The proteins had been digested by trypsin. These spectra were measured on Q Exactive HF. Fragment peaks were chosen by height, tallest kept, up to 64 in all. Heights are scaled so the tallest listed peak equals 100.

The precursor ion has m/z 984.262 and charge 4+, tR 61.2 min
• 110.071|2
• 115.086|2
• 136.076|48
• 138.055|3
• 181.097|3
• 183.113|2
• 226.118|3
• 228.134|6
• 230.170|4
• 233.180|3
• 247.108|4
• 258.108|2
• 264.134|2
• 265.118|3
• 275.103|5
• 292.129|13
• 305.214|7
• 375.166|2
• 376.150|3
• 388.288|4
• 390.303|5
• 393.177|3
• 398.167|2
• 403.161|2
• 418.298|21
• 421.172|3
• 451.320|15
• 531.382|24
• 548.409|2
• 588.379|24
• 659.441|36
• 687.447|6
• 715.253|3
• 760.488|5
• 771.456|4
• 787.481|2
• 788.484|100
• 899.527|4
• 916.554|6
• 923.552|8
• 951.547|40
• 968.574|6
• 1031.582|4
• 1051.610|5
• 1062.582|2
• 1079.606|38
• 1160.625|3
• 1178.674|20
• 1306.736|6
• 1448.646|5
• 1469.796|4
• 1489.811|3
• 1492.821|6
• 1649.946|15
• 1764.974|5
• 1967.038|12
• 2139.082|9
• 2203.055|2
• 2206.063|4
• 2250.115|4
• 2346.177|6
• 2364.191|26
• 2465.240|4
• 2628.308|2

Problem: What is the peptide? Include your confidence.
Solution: (+304.21)-ILQEYQVQYTPQGDSDDGK(+304.21)EN(+0.98)QTVHK(+304.21)
Reliability: 90%
Next best: n/a

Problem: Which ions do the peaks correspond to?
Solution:
ion	m/z
b4	788.484
imm(Y)	136.076
b5	951.547
b6	1079.606
b3	659.441
y16	2364.191
y2	588.379
b2	531.382
b1	418.298
b7	1178.674
y1	451.320
y9	1649.946
internal YQ	292.129
y12	1967.038
y14	2139.082
a5	923.552
intact tag	305.214
y3	687.447
y16-H2O	2346.177
y5	916.554
internal QV	228.134
b8	1306.736
y10	1764.974
a4	760.488
a6	1051.610
a1	390.303
y5-NH3	899.527
b9	1469.796
y15-NH3	2250.115
internal YT-H2O	247.108
y6	1031.582
y17	2465.240
b4-NH3	771.456
internal PQ	226.118
internal YT	265.118
internal QYT	393.177
internal QEY	421.172
y7	1160.625
internal QE	258.108
internal PQGD	398.167
internal QYT-H2O	375.166
imm(H)	110.071
internal YQ-CO	264.134
y18	2628.308
internal QEY-H2O	403.161
b6-NH3	1062.582

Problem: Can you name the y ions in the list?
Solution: y1, y2, y3, y5, y6, y7, y9, y10, y12, y14, y16, y17 and y18.

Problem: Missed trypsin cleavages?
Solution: The number of missed sites is 1: after K19.

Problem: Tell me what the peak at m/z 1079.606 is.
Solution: m/z 1079.606 is labelled b6, which refers to the first 6 residues (ILQEYQ), charge 1+.